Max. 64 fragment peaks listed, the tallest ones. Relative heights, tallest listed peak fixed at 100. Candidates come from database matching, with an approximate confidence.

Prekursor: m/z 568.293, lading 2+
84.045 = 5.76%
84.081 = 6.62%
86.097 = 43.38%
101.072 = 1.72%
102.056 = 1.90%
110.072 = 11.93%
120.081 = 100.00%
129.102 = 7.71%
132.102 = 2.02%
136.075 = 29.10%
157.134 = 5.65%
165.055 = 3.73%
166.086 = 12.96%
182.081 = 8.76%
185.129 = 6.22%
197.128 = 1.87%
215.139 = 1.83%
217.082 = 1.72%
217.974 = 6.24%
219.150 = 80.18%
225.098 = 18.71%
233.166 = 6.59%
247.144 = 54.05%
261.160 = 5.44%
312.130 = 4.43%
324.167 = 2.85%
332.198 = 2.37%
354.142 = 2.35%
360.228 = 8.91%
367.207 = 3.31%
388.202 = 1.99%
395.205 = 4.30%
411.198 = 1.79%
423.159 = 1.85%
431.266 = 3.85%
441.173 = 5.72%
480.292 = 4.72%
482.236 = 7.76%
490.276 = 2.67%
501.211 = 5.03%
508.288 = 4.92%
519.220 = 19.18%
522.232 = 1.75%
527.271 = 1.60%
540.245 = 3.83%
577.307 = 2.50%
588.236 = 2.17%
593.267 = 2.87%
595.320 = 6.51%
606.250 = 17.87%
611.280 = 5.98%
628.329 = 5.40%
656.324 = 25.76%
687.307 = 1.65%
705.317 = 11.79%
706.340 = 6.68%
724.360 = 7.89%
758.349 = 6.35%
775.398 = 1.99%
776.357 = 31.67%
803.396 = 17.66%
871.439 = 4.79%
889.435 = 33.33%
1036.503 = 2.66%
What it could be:
  VFLAVSHSEF: 99%
Formula: C54H78N12O15 | Explained intensity: 74% | Source protein: Elongator complex protein 1 (ELP1, O95163) | Taxon: Homo sapiens | Neutral mass: 1134.571 Da
Fragment assignments:
84.045 = 5.76% (E-H2O immonium)
84.081 = 6.62% (?)
86.097 = 43.38% (L/I immonium)
101.072 = 1.72% (?)
102.056 = 1.90% (E immonium)
110.072 = 11.93% (H immonium)
120.081 = 100.00% (F immonium)
129.102 = 7.71% (?)
132.102 = 2.02% (?)
136.075 = 29.10% (?)
157.134 = 5.65% (internal LA-CO)
165.055 = 3.73% (?)
166.086 = 12.96% (y1)
182.081 = 8.76% (?)
185.129 = 6.22% (internal LA)
197.128 = 1.87% (?)
215.139 = 1.83% (?)
217.082 = 1.72% (internal SE)
217.974 = 6.24% (?)
219.150 = 80.18% (a2)
225.098 = 18.71% (internal SH)
233.166 = 6.59% (internal FL-CO)
247.144 = 54.05% (b2)
261.160 = 5.44% (internal FL)
312.130 = 4.43% (internal SHS)
324.167 = 2.85% (internal VSH)
332.198 = 2.37% (internal FLA)
354.142 = 2.35% (internal HSE)
360.228 = 8.91% (b3)
367.207 = 3.31% (?)
388.202 = 1.99% (?)
395.205 = 4.30% (internal AVSH)
411.198 = 1.79% (internal VSHS)
423.159 = 1.85% (?)
431.266 = 3.85% (b4)
441.173 = 5.72% (internal SHSE)
480.292 = 4.72% (?)
482.236 = 7.76% (?)
490.276 = 2.67% (?)
501.211 = 5.03% (y4-H2O)
508.288 = 4.92% (?)
519.220 = 19.18% (y4)
522.232 = 1.75% (?)
527.271 = 1.60% (?)
540.245 = 3.83% (?)
577.307 = 2.50% (?)
588.236 = 2.17% (y5-H2O)
593.267 = 2.87% (?)
595.320 = 6.51% (?)
606.250 = 17.87% (y5)
611.280 = 5.98% (?)
628.329 = 5.40% (?)
656.324 = 25.76% (?)
687.307 = 1.65% (y6-H2O)
705.317 = 11.79% (y6)
706.340 = 6.68% (?)
724.360 = 7.89% (?)
758.349 = 6.35% (y7-H2O)
775.398 = 1.99% (?)
776.357 = 31.67% (y7)
803.396 = 17.66% (?)
871.439 = 4.79% (y8-H2O)
889.435 = 33.33% (y8)
1036.503 = 2.66% (y9)

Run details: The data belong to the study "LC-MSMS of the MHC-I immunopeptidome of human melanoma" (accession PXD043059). The biological material was derived from Homo sapiens. The sample: extract: MHC class I immunoprecipitated peptides. The workflow contained no protease digestion step. The experiment used orbitrap as its mass spectrometer.